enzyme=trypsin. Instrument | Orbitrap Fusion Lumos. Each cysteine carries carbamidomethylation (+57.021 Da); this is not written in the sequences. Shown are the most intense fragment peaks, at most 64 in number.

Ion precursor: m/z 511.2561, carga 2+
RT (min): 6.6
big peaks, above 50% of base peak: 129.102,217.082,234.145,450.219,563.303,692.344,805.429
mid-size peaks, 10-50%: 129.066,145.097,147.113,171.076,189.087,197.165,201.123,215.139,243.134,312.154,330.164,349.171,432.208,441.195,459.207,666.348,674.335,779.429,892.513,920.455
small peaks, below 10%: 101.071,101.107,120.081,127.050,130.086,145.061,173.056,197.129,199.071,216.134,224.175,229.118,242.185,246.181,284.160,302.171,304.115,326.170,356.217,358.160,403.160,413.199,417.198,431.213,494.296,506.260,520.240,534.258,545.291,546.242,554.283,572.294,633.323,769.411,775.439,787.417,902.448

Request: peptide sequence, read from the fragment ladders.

For precursor m/z 511.2561 and charge 2+: neutral mass 1020.498 Da.

y series, read from the C-terminus, beginning at water plus a proton (19.018):
y1 147.113: +128.095 = K
y2 234.145: +87.032 = S
y3 349.171: +115.026 = D
y4 450.219: +101.048 = T
y5 563.303: +113.084 = L/I
y6 692.344: +129.041 = E
y7 805.429: +113.085 = L/I
y8 920.455: +115.026 = D
From the final y ion to the whole peptide (MH+): 101.05 = T

We read the b series from the N-terminus, starting from a proton (1.007):
b2 217.082: +216.075 = a gap that fits D + T, or E + S (order open)
b3 330.164: +113.082 = L/I
b4 459.207: +129.043 = E
b5 572.294: +113.087 = L/I

This spectrum was matched to TDLEITDSK, which has a computed mass of 1020.498 Da. The ladders do not distinguish L from I.

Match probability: 99%
What each peak is: 101.107 imm(K); 129.102 y1-H2O; 130.086 y1-NH3; 147.113 y1; 189.087 a2; 197.129 internal IT-H2O; 199.071 b2-H2O; 201.123 internal DL-CO; 215.139 internal IT; 216.134 y2-H2O; 217.082 b2; 229.118 internal DL; 234.145 y2; 243.134 internal LE; 302.171 a3; 304.115 internal TDS; 312.154 b3-H2O; 330.164 b3; 349.171 y3; 356.217 internal LEI; 358.160 internal DLE; 417.198 internal ITDS; 431.213 a4; 432.208 y4-H2O; 441.195 b4-H2O; 450.219 y4; 459.207 b4; 545.291 y5-H2O; 554.283 b5-H2O; 563.303 y5; 572.294 b5; 674.335 y6-H2O; 692.344 y6; 787.417 y7-H2O; 805.429 y7; 902.448 y8-H2O; 920.455 y8